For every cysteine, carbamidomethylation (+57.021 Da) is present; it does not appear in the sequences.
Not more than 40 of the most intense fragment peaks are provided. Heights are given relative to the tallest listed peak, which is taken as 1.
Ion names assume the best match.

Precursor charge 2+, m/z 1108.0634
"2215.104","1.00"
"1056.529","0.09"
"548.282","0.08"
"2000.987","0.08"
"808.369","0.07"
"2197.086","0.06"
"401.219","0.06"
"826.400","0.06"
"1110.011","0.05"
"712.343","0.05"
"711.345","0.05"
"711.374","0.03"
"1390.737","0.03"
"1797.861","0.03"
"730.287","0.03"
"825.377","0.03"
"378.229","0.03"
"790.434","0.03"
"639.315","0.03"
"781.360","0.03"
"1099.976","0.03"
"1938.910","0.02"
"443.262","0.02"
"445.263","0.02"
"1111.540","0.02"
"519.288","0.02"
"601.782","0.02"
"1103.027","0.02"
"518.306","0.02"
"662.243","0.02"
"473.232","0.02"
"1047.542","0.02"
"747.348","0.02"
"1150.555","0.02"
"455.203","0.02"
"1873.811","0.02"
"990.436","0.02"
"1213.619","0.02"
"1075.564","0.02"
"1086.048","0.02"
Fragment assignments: 790.434 (y7), 1047.542 (y9), 1390.737 (y12), 2000.987 (y16), 401.219 (b3), 548.282 (b4), 711.345 (b5), 825.377 (b6), 1797.861 (y15-NH3), 808.369 (b6-NH3), 1150.555 (b9-H2O), 1938.910 (b16-NH3), 2215.104 (precursor)
Ranking:
  TLWFYNPFVEQATATWLK (confidence 90%)
PTMs: none; Elemental formula: C109H151N23O27; Monoisotopic mass: 2214.1150 Da; Precursor error: -1.2 ppm; Intensity explained: 65%; Backbone bonds with an ion: 7 of 17; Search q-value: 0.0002; Organism: Escherichia coli; Observed mass: 2214.112 Da; Order not shown by the fragments: T1-L2, P7-V9, E10-Q11, A12-K18

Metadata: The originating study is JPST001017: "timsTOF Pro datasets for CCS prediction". The biological source of the sample is Escherichia coli. Proteolytic enzyme: trypsin. Instrument of acquisition: timsTOF Pro.